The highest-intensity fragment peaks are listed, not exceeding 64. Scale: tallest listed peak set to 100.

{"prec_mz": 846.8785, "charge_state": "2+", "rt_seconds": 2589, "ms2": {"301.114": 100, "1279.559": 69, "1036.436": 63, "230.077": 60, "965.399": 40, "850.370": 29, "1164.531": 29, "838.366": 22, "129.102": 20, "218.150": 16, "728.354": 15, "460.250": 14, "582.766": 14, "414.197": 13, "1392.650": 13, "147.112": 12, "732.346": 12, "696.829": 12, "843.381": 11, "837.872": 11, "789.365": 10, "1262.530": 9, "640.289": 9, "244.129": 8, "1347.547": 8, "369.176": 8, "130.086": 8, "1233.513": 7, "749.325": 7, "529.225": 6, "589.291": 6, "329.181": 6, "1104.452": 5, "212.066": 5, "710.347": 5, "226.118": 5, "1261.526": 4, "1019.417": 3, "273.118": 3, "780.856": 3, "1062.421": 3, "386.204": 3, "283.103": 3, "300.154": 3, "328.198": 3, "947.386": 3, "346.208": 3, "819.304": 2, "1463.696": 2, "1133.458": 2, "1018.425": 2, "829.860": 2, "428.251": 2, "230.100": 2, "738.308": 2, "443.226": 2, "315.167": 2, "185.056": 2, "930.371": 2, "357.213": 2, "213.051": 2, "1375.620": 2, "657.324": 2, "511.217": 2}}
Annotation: 147.112 -> y1 +K; 218.150 -> y2 +A; 346.208 -> y3 +Q; 460.250 -> y4 +N; 589.291 -> y5 +E; 749.325 -> y6 +C[Carbamidomethyl]; 850.370 -> y7 +T; 965.399 -> y8 +D; 1036.436 -> y9 +A; 1164.531 -> y10 +K; 582.766 -> y10²⁺; 1279.559 -> y11 +D; 640.289 -> y11²⁺; 1392.650 -> y12 +I; 696.829 -> y12²⁺; 732.346 -> y13²⁺ +A; 789.365 -> y14²⁺ +N; 230.077 -> b2 +DN; 301.114 -> b3 +A; 414.197 -> b4 +I; 529.225 -> b5 +D; 657.324 -> b6 +K; 728.354 -> b7 +A; 843.381 -> b8 +D; 1104.452 -> b10 +TC[Carbamidomethyl]; 1233.513 -> b11 +E; 1347.547 -> b12 +N; 738.308 -> b13²⁺ +Q; 129.102 -> y1-H2O; 130.086 -> y1-NH3; 328.198 -> y3-H2O; 329.181 -> y3-NH3; 443.226 -> y4-NH3; 947.386 -> y8-H2O; 1018.425 -> y9-H2O; 1019.417 -> y9-NH3; 1262.530 -> y11-NH3; 1375.620 -> y12-NH3; 780.856 -> y14-NH3²⁺; 212.066 -> b2-H2O; 213.051 -> b2-NH3; 283.103 -> b3-H2O; 511.217 -> b5-H2O; 710.347 -> b7-H2O; 273.118 -> a3; 386.204 -> a4; 837.872 -> p-H2O²⁺; 838.366 -> p-NH3²⁺; 244.129 -> int(DK); 300.154 -> int(AID); 315.167 -> int(DKA); 357.213 -> int(IDK); 428.251 -> int(AIDK)
Top hit: DNAIDKADTC[Carbamidomethyl]ENQAK
How sure: 0.99
Calculated monoisotopic mass: 1691.7421 Da
Backbone bonds with an ion: 14 of 14
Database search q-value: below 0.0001
Order not fixed by the main ion series: none

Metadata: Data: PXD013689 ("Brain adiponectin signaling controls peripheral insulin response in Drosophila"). The sample was prepared from Drosophila melanogaster. Sample details: material: whole larvae lysate; extract: anti-Myc immunoprecipitation. For digestion, trypsin was used. Instrument of acquisition: Q Exactive.